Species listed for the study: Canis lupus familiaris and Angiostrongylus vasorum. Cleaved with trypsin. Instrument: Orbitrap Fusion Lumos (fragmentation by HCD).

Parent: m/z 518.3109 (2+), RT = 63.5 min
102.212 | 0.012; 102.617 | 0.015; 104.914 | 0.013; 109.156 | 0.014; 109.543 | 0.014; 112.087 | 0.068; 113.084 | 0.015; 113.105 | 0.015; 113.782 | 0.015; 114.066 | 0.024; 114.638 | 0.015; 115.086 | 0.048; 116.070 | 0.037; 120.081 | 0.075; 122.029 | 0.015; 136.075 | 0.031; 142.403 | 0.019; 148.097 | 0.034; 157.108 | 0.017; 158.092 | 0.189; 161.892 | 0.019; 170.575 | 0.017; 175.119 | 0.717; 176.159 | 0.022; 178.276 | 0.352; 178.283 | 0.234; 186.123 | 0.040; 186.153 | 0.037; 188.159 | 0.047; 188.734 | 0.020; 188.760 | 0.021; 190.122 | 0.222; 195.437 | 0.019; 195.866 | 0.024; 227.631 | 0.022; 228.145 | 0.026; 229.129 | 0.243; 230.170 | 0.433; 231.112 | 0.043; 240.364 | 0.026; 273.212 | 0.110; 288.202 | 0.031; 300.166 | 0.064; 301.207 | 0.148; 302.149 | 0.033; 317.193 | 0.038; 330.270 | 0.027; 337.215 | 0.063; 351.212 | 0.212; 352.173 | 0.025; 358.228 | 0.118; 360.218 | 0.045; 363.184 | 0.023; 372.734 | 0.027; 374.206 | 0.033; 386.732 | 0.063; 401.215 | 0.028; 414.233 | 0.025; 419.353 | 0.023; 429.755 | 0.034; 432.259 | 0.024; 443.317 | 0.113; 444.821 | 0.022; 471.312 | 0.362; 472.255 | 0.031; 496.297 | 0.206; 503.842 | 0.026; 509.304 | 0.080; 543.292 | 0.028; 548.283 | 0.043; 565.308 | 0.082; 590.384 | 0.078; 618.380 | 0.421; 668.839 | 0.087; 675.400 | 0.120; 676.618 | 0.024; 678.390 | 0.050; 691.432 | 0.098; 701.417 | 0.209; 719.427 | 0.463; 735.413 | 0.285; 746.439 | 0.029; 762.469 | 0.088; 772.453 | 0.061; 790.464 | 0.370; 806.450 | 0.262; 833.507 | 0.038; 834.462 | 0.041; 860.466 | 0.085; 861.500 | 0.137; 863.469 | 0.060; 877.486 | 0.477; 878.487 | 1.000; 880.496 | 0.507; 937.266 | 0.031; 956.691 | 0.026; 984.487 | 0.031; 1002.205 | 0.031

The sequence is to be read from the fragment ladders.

Since the precursor at m/z 518.3109 has charge 2+, its neutral mass is 1034.607 Da.

The y-ion series, read from the C-terminus, with a start of 19.018 (water plus a proton):
y1 175.119: +156.101 = R
y3 317.193: +142.074 = maybe A + A
y5 565.308: +248.115 = possibly F + T
y6 678.390: +113.082 = L/I
y7 735.413: +57.023 = G
Taking the last y ion from MH+ leaves 300.20 = A with the terminal +229.16

b ladder as read from the N-terminus, with a proton (1.007) as the base:
b1 301.207: +300.200 = A with the terminal +229.16
b2 358.228: +57.021 = G
b3 471.312: +113.084 = L/I
b4 618.380: +147.068 = F
b5 719.427: +101.047 = T
b6 790.464: +71.037 = A
b7 861.500: +71.036 = A
Subtracting water and the last b ion from MH+: 156.10 = R

The peptide matched here is [TMT6plex]-AGLFTAAR; its mass is calculated as 1034.608 Da. The mass differences alone cannot distinguish L from I.

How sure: 99%
Assignments:
- 112.087: R-NH3 immonium
- 120.081: F immonium
- 157.108: y(1)-H2O+
- 158.092: y(1)-NH3+
- 175.119: y(1)+
- 228.145: y(2)-H2O+
- 229.129: y(2)-NH3+
- 230.170: intact tag
- 273.212: a(1)+
- 300.166: y(3)-NH3+
- 301.207: b(1)+
- 317.193: y(3)+
- 358.228: b(2)+
- 401.215: y(4)-NH3+
- 443.317: a(3)+
- 471.312: b(3)+
- 509.304: parent-H2O++
- 548.283: y(5)-NH3+
- 565.308: y(5)+
- 590.384: a(4)+
- 618.380: b(4)+
- 678.390: y(6)+
- 691.432: a(5)+
- 701.417: b(5)-H2O+
- 719.427: b(5)+
- 735.413: y(7)+
- 762.469: a(6)+
- 772.453: b(6)-H2O+
- 790.464: b(6)+
- 833.507: a(7)+
- 861.500: b(7)+